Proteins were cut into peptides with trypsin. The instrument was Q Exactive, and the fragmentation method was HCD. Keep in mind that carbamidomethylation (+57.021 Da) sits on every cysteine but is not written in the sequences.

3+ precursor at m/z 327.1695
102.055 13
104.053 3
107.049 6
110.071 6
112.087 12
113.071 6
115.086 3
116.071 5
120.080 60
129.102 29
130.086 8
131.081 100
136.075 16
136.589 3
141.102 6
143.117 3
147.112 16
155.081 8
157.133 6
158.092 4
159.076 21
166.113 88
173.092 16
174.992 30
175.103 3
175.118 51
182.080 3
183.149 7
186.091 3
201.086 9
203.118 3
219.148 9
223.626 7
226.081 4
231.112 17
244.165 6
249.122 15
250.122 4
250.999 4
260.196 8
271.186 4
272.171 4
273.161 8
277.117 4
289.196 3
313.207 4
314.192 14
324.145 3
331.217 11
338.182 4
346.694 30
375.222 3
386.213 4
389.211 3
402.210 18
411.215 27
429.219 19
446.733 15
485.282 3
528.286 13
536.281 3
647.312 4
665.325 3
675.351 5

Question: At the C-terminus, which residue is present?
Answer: R (arginine).

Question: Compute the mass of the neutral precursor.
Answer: Neutral mass: 978.487 Da; formula: (m/z − 1.00728) × 3.

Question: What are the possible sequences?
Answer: SAEFVDRR
Assignment confidence: 99%

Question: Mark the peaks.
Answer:
mz,ion
131.081,a2
166.113,y2++
120.080,imm(F)
175.118,y1
346.694,y5++
411.215,y6++
159.076,b2
429.219,y3-NH3
402.210,y6-H2O++
173.092,int(AE-CO)
446.733,y7++
249.122,int(EF-CO)
314.192,y2-NH3
528.286,y4-NH3
102.055,imm(E)
112.087,imm(R-NH3)
331.217,y2
201.086,int(AE)
273.161,y4++
223.626,y3++
675.351,y5-NH3
277.117,int(EF)
338.182,y5-NH3++
158.092,y1-NH3
313.207,y2-H2O

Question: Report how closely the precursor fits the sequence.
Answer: Calculated m/z 327.1700 implies an error of -1.7 ppm.

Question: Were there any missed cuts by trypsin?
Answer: Missed sites: 1, after R7.

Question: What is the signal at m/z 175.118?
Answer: Identity of m/z 175.118: y1 - the last residue (R), charge 1+.